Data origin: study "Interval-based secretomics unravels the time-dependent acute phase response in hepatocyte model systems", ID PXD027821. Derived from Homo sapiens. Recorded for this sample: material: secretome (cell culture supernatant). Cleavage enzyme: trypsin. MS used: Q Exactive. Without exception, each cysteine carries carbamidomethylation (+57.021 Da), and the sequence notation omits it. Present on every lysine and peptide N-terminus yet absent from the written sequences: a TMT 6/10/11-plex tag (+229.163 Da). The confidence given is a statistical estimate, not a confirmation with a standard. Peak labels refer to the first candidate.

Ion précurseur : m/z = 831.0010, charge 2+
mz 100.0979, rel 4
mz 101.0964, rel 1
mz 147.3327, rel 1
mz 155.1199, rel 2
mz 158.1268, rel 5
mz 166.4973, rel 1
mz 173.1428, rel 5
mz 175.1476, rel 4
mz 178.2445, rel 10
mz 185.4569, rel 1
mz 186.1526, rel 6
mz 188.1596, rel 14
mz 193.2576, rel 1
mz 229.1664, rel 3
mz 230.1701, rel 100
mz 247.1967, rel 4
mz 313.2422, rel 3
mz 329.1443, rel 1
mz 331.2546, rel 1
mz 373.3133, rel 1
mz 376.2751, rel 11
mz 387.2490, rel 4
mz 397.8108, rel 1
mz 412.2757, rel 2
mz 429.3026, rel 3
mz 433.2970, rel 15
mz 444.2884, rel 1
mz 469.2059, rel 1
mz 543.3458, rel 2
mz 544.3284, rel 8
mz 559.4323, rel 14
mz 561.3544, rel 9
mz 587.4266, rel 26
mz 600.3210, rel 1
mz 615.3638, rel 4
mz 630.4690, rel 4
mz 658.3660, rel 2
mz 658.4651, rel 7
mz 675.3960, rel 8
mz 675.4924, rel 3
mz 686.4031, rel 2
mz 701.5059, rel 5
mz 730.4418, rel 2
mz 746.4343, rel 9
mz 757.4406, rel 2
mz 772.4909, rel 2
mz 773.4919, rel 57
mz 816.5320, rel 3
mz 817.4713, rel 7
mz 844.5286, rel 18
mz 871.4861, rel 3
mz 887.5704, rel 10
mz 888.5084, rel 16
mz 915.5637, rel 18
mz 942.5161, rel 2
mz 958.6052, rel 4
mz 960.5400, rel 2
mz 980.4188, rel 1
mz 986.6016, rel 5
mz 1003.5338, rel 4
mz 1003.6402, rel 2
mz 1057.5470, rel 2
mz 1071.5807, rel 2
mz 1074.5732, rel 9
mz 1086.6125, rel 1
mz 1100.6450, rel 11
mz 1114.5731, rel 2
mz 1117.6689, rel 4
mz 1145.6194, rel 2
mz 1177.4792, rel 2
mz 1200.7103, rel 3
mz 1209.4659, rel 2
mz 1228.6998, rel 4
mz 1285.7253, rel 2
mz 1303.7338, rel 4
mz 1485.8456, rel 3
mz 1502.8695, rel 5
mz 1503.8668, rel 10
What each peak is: 230.1701 (intact tag), 329.1443 (ADAA internal), 376.2751 (y1), 433.2970 (y2), 543.3458 (y3-H2O), 544.3284 (y3-NH3), 559.4323 (a1), 561.3544 (y3), 587.4266 (b1), 630.4690 (a2), 658.3660 (y4-NH3), 658.4651 (b2), 675.3960 (y4), 746.4343 (y5), 773.4919 (b3), 816.5320 (a4), 817.4713 (y6), 844.5286 (b4), 871.4861 (y7-NH3), 887.5704 (a5), 888.5084 (y7), 915.5637 (b5), 958.6052 (a6), 986.6016 (b6), 1003.5338 (y8), 1057.5470 (y9-NH3), 1074.5732 (y9), 1100.6450 (b7), 1200.7103 (a8), 1228.6998 (b8), 1285.7253 (b9)
Matches: {"KADAAANQGK": "99%"}
PTMs: only the fixed ones; Molecular formula: C63[13C]12H128N17[15N]3O21; Share of listed intensity explained: 73%; Precursor neutral mass: 1659.987 Da